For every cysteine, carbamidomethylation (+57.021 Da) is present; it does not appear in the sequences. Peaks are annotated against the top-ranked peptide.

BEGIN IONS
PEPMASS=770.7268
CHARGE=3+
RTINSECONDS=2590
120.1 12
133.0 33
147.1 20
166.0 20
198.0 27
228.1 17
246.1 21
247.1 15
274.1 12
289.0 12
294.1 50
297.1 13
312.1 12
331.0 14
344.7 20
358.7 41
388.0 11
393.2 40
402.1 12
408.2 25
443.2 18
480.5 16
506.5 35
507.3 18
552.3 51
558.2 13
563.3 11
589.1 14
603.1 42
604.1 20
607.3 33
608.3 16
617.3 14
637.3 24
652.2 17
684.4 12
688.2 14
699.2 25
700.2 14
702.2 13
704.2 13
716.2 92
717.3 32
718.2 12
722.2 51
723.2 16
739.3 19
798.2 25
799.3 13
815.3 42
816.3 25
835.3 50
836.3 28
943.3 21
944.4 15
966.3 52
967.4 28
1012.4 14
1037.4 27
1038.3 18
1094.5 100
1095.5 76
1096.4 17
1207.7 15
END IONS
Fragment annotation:
120.1 → immonium F
147.1 → y1
294.1 → y2
358.7 → b6++
393.2 → y3
552.3 → b9++
603.1 → b5
604.1 → b5 M+1
607.3 → y5
608.3 → y5 M+1
637.3 → b11++
684.4 → y12++
688.2 → a6
699.2 → b6-NH3
700.2 → b6-NH3 M+1
716.2 → b6
717.3 → b6 M+1
722.2 → y6
723.2 → y6 M+1
739.3 → y13-H2O++
798.2 → b7-NH3 or y14++
815.3 → b7
816.3 → b7 M+1
835.3 → y7
836.3 → y7 M+1
943.3 → b8
944.4 → b8 M+1
966.3 → y8
967.4 → y8 M+1
1037.4 → y9
1038.3 → y9 M+1
1094.5 → y10
1095.5 → y10 M+1
1207.7 → y11
Match: VM[+15.9949]QNNIVQCLGAMLDTIVFK
Confidence: 0.99
Modifications: oxidation on M2
Molecular formula: C100H168N26O30S3
Matched intensity: 70%
Source protein: 26S proteasome non-ATPase regulatory subunit 14 (Rpn11, Q9V3H2)
Neutral mass: 2309.159 Da
Order not fixed by the main ion series: V1-N5, T16-I17

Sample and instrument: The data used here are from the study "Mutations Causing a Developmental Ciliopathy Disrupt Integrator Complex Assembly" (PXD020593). Species in the dataset: Drosophila melanogaster and Homo sapiens. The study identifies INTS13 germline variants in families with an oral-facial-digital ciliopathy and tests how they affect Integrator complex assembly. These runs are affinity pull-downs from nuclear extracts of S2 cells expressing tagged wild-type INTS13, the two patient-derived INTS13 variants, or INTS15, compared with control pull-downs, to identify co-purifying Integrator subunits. The sample: strain: S2. The peptides come from proteins digested with trypsin. Measured on Orbitrap Fusion. Low-resolution MS/MS; allow 0.5 m/z on fragment masses.